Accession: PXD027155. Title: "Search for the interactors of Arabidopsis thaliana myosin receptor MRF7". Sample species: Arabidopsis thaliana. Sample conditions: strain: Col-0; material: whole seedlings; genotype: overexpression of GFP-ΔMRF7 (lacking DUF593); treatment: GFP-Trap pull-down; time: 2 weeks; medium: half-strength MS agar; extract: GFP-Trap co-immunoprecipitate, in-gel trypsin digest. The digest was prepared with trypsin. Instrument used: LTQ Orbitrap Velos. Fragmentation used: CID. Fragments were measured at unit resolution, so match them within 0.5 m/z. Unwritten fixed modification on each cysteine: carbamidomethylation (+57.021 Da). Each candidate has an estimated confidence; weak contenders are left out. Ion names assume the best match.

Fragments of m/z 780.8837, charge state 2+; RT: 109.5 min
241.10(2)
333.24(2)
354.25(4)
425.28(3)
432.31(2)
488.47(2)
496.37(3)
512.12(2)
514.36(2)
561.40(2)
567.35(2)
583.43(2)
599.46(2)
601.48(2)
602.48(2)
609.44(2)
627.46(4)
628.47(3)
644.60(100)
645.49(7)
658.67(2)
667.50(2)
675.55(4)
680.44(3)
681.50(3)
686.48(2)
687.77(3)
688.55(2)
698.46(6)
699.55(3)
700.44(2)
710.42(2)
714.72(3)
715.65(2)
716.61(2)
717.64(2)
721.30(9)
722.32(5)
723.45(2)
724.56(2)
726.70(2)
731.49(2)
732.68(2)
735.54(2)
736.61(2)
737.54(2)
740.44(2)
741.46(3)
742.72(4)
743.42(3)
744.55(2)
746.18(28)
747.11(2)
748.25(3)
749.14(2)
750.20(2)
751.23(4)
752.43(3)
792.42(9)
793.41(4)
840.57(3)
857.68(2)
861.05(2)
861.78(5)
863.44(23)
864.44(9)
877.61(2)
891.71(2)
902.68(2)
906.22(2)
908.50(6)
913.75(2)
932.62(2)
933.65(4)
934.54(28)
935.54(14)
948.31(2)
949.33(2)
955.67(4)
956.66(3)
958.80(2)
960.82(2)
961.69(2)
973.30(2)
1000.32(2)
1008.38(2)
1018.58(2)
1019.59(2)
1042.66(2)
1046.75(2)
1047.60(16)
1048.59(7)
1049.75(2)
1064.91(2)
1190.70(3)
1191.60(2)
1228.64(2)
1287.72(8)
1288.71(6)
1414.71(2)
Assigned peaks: 333.24 = y2; 561.40 = y4; 721.30 = y5; 792.42 = y6; 863.44 = y7; 934.54 = y8; 1047.60 = y9; 1190.70 = y10; 1287.72 = y11; 644.60 = y11 2+; 514.36 = b4; 627.46 = b5; 698.46 = b6; 840.57 = b8; 1228.64 = b11; 1414.71 = b12; 496.37 = b4-H2O; 680.44 = b6-H2O; 741.46 = a7; 699.55 = b6 isotope; 722.32 = y5 isotope; 793.41 = y6 isotope; 864.44 = y7 isotope; 935.54 = y8 isotope; 1048.59 = y9 isotope; 1191.60 = y10 isotope; 1288.71 = y11 isotope
Best hit: WSPE(+14.02)LAAACEVWK, highly likely, 90%
Formula: C72H105N17O20S
Theoretical neutral mass: 1559.7443 Da
Precursor error: +5.5 ppm
Bond coverage: 10 of 12
Taxon: Arabidopsis thaliana
Precursor neutral mass: 1559.753 Da